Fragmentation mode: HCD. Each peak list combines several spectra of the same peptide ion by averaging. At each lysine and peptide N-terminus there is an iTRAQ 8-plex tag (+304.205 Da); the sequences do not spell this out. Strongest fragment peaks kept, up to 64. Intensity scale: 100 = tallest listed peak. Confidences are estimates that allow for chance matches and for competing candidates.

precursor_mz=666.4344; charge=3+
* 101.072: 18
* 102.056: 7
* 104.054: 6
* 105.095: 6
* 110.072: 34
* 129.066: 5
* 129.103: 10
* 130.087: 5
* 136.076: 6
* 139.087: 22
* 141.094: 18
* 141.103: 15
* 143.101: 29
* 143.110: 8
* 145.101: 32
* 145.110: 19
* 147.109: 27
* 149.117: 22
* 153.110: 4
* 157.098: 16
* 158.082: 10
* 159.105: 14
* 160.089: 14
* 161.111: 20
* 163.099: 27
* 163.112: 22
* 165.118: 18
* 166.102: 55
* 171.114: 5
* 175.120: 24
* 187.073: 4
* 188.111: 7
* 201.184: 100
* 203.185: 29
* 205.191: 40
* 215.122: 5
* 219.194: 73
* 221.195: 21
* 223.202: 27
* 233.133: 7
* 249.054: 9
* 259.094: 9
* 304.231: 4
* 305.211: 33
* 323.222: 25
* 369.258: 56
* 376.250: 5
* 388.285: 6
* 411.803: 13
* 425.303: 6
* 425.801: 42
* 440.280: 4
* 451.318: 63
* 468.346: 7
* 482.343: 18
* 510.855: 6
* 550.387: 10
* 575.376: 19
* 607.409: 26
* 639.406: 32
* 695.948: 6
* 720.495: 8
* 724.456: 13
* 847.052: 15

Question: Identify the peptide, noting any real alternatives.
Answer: KIIGEQLGVK (high, 99%)

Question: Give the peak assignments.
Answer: y(1) = 451.32, y(2) = 550.39, y(3) = 607.41, y(4) = 720.50, b(1)++ = 369.26, b(2)++ = 425.80, b(3)++ = 482.34, b(4)++ = 510.86, b(5)++ = 575.38, b(6)++ = 639.41, b(7)++ = 695.95, b(8)++ = 724.46, immonium Q = 101.07, immonium E = 102.06, cleaved tag = 305.21

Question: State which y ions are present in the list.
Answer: y1, y2, y3 and y4.

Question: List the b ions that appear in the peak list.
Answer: b1, b2, b3, b4, b5, b6, b7 and b8.